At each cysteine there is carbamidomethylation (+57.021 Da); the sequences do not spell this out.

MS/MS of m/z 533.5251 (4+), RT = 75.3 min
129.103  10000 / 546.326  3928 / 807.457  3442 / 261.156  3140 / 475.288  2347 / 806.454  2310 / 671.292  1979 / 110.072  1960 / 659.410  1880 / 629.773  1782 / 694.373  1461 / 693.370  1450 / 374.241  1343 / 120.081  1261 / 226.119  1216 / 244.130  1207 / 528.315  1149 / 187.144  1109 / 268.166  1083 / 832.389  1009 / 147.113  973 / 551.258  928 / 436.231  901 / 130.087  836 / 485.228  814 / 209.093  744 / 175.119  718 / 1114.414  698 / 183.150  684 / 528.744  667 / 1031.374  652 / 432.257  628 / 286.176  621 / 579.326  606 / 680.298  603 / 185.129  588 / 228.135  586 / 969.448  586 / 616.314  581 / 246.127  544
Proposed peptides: {"KVCIDSEHSSDTLLATLNK": "99%"}
Calculated monoisotopic mass: 2130.0627 Da
Precursor error: +4.0 ppm
Backbone bonds with an ion: 12 of 18
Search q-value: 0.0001
Annotation:
  147.113 y1
  261.156 y2
  374.241 y3
  475.288 y4
  546.326 y5
  659.410 y6
  616.314 b5
  832.389 b7
  969.448 b8
  485.228 b8++
  528.744 b9++
  629.773 b11++
  680.298 b12++
  129.103 y1-H2O
  130.087 y1-NH3
  244.130 y2-NH3
  528.315 y5-H2O
  671.292 b12-H2O++
  185.129 internal-LA
  228.135 internal-LN
  268.166 internal-LAT-H2O
  286.176 internal-LAT
  110.072 immonium H

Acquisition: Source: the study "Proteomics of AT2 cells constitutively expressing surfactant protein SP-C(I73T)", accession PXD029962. Organism(s): Mus musculus. Digestion of the proteins employed trypsin. Fragmentation by HCD; spectra measured on Q Exactive HF.